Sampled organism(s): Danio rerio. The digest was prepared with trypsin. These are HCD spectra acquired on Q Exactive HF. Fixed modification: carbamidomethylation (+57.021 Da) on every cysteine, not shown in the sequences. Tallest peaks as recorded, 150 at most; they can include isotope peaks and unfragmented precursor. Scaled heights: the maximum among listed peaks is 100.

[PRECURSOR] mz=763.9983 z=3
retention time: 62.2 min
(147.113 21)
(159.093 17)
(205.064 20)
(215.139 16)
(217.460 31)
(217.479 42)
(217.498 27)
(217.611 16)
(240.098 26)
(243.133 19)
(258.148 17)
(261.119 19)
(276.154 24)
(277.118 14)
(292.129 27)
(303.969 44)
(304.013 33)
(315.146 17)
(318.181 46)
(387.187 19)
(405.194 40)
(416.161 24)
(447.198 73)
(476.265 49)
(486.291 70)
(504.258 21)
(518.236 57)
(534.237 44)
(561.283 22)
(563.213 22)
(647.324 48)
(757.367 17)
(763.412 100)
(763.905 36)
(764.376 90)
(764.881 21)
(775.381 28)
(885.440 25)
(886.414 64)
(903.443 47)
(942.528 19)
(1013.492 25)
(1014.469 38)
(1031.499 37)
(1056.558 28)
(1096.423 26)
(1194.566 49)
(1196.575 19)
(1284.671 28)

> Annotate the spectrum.
  147.113 y1+
  276.154 y2+
  405.194 y3+
  534.237 y4+
  647.324 y5+
  775.381 y6+
  903.443 y7+
  1031.499 y8+
  1194.566 y9+
  205.064 b2+
  563.213 b5+
  1096.423 b9+
  258.148 y2-H2O+
  387.187 y3-H2O+
  757.367 y6-H2O+
  885.440 y7-H2O+
  886.414 y7-NH3+
  1013.492 y8-H2O+
  1014.469 y8-NH3+
  416.161 b4-H2O+
  215.139 internal LE-CO
  243.133 internal LE
  277.118 internal EF
  292.129 internal QY

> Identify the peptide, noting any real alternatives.
GM(ox)TQEEFEQYQQQLEEEK
Certainty: firm